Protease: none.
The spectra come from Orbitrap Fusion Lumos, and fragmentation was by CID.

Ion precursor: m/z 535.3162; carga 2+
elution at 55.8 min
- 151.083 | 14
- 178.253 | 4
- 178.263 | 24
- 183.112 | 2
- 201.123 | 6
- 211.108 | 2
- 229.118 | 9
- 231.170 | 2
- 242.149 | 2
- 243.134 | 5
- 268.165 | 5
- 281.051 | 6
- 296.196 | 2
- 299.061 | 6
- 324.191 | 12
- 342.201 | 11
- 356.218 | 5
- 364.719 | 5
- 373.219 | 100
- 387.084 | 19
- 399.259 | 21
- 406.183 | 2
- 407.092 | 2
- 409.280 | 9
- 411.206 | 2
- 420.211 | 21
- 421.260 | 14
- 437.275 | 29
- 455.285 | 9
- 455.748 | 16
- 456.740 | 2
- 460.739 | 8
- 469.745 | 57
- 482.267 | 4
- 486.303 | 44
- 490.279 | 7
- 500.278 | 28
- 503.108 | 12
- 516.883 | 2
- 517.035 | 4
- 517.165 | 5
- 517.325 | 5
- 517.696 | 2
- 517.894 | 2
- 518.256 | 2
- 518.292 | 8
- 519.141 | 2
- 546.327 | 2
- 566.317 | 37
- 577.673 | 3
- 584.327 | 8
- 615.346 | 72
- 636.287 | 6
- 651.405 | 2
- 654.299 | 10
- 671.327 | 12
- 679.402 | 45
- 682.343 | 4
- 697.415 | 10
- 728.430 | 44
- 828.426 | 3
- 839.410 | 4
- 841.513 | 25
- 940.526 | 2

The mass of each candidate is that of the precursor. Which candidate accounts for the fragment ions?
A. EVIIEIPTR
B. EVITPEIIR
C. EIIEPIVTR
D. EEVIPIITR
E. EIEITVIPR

A
Matched fragment ions of the b and y series: 12 for A, 6 for B, 2 for C, 0 for D and 1 for E.

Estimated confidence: 99%
Interpreted peaks: 201.123 is a(2)+, 211.108 is b(2)-H2O+, 229.118 is b(2)+, 243.134 is int IE, 324.191 is b(3)-H2O+, 342.201 is b(3)+, 356.218 is int IIE, 364.719 is y(6)++, 373.219 is y(3)+, 421.260 is y(7)++, 437.275 is b(4)-H2O+, 455.285 is b(4)+, 486.303 is y(4)+, 566.317 is b(5)-H2O+, 584.327 is b(5)+, 615.346 is y(5)+, 679.402 is b(6)-H2O+, 697.415 is b(6)+, 728.430 is y(6)+, 841.513 is y(7)+